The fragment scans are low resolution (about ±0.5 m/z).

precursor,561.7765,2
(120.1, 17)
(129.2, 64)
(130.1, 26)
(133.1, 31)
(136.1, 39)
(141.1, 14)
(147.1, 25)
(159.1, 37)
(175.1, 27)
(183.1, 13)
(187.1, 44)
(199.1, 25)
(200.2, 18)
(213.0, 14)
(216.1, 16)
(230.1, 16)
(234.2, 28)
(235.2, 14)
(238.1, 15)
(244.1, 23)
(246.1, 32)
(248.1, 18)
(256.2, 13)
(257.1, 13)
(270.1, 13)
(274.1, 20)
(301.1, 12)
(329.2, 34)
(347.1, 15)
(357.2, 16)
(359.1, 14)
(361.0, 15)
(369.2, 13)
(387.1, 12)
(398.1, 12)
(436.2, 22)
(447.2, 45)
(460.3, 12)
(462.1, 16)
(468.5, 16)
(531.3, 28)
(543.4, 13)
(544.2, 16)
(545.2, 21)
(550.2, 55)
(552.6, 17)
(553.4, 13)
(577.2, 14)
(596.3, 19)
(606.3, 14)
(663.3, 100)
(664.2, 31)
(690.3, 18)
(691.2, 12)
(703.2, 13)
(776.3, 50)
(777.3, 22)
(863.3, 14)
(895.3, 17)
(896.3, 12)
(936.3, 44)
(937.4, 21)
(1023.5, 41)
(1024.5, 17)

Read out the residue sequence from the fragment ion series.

Precursor m/z = 561.7765, charge = 2+, neutral mass = 1121.538 Da.

y ladder, starting at 19.018 for water plus a proton, read from the C-terminus:
y1 147.1: +128.1 = K/Q
y2 234.2: +87.1 = S
y4 436.2: +202.0 = perhaps A + M, or D + S, or T + T (order unknown)
y5 550.2: +114.0 = N
y6 663.3: +113.1 = L/I
y7 776.3: +113.0 = L/I
y8 936.3: +160.0 = C(+57.02)
y9 1023.5: +87.2 = S
Delta (MH+ - last y): 99.0 = V

With a proton (1.007) as the starting point, the b ladder from the N-terminus reads:
b 187.1: +186.1 = perhaps W, or A + D, or E + G, or S + V (order unknown)
b 347.1: +160.0 = C(+57.02)
b 460.3: +113.2 = L/I

Reading, N- to C-terminus: VSC(cam)LLN{202.0}S(K/Q) (unresolved stretches are given as masses). Leu and Ile weigh the same, so both are written L.

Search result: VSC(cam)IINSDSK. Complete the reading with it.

SD accounts for the 202.0 gap (calc. 202.059).
Whole peptide: calculated 1121.539 Da, measured 1121.538.

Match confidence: high
Marked peaks:
129.2	y1-H2O
147.1	y1
159.1	a2
187.1	b2
216.1	y2-H2O
234.2	y2
329.2	b3-H2O
347.1	b3
436.2	y4
460.3	b4
550.2	y5
663.3	y6
664.2	y6 isotope
776.3	y7
777.3	y7 isotope
936.3	y8
937.4	y8 isotope
1023.5	y9
1024.5	y9 isotope